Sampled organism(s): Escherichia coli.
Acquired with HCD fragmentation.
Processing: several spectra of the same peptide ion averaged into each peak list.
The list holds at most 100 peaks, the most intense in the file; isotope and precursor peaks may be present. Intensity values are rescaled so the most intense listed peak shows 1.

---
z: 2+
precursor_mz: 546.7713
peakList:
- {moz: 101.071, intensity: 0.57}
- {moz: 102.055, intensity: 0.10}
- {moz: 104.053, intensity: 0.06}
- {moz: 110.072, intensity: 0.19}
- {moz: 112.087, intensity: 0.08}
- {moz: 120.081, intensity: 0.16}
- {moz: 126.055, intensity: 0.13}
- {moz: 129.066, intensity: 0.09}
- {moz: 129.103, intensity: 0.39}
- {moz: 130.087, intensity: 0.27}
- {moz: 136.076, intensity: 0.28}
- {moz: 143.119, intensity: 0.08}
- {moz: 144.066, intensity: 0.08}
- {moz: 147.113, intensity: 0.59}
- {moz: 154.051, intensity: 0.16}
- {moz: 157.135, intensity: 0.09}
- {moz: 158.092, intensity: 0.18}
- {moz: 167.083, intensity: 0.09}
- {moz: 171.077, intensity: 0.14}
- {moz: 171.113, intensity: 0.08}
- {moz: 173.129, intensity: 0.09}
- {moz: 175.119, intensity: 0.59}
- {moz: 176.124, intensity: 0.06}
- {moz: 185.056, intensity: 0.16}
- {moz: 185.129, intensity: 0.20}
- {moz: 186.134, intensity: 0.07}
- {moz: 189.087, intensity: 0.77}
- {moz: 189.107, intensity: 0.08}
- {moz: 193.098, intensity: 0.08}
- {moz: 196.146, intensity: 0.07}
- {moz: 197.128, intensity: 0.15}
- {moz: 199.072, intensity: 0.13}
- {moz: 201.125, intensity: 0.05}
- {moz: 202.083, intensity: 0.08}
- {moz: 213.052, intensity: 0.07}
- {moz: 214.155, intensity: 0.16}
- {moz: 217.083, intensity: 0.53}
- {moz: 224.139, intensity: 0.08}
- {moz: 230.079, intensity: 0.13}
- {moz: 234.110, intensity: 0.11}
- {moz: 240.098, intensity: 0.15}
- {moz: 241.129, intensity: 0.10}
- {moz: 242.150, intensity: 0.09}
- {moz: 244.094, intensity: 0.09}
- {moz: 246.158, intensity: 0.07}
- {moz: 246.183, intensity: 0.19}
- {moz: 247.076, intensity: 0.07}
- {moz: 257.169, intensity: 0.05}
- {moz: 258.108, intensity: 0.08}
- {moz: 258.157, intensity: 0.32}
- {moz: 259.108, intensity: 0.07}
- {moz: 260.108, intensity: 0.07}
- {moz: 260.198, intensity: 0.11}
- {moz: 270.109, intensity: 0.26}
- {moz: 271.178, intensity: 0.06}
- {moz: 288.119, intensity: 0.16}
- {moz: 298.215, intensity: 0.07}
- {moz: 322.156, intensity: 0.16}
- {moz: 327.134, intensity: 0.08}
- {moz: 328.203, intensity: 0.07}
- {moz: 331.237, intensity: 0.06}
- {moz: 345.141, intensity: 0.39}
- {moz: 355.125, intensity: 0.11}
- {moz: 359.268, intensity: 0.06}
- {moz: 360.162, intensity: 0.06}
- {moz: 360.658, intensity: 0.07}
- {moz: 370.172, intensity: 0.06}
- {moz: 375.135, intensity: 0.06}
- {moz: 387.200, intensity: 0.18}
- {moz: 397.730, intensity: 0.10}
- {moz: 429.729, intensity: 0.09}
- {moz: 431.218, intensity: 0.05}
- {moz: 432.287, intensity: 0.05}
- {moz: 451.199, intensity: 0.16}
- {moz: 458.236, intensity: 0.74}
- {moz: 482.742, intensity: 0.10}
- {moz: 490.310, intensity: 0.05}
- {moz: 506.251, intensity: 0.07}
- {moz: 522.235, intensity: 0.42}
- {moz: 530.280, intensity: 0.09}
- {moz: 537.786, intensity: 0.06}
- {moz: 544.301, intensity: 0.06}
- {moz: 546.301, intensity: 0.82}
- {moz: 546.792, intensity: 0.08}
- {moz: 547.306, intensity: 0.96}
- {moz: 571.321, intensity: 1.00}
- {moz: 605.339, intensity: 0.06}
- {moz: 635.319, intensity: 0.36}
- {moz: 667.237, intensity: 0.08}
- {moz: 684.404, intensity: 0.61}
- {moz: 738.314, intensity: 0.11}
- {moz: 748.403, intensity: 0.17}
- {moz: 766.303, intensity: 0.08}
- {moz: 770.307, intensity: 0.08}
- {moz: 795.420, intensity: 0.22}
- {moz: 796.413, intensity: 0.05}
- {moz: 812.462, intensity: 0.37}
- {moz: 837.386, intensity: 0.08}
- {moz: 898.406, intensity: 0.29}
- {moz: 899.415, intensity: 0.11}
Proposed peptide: SEQLLAEM[Oxidation]R [very high]
Elemental formula: C44H77N13O17S
Explained intensity: 44%
Bond coverage: 7 of 8
Stretches of unproven order: S1-E2
Ions assigned: 101.071: immonium Q; 102.055: immonium E; 104.053: immonium M; 112.087: immonium R-NH3; 158.092: y1-NH3; 175.119: y1; 176.124: y1 isotope; 189.087: a2; 199.072: b2-H2O; 217.083: b2; 258.157: y2-CH4SO; 298.215: int LLA; 322.156: y2; 327.134: b3-H2O; 345.141: b3; 387.200: y3-CH4SO; 429.729: y7-H2O(2+); 451.199: y3; 458.236: y4-CH4SO; 522.235: y4; 571.321: y5-CH4SO; 635.319: y5; 684.404: y6-CH4SO; 748.403: y6; 812.462: y7-CH4SO